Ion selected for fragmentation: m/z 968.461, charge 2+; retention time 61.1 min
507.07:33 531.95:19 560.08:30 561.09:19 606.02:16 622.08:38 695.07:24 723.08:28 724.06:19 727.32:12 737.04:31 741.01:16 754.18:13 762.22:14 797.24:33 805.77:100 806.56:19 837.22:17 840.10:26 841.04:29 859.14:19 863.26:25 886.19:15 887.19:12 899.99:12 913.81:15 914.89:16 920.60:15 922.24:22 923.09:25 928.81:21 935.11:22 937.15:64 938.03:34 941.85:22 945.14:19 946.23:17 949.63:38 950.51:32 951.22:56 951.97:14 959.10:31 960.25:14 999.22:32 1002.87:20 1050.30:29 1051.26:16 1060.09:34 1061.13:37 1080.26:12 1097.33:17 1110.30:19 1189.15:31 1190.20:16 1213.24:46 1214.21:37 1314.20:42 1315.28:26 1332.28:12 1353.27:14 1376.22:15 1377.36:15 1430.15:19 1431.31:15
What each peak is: 622.08 y5, 737.04 y6, 937.15 y8, 1050.30 y9, 1213.24 y10, 805.77 y13(2+), 560.08 b5, 723.08 b6, 886.19 b7, 999.22 b8, 531.95 a5, 695.07 a6, 959.10 precursor-H2O(2+), 938.03 y8 M+1, 1051.26 y9 M+1, 1214.21 y10 M+1
Top hit: (-17.03)-QTIPHYYLTVDTC(+57.02)VDK - probable, 90%
PTMs: cyclisation to pyroglutamate on the N-terminus and carbamidomethylation on C13
Elemental formula: C87H130N20O28S
Calculated mass: 1934.9084 Da
Cleavages seen: 7 of 15
Residues the ladder does not order: Q1-I3, P4-H5, T9-V10, T12-K16

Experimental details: For digestion, trypsin was used. The technique used to fragment the peptides was CID. Low-resolution MS/MS; allow 0.5 m/z on fragment masses.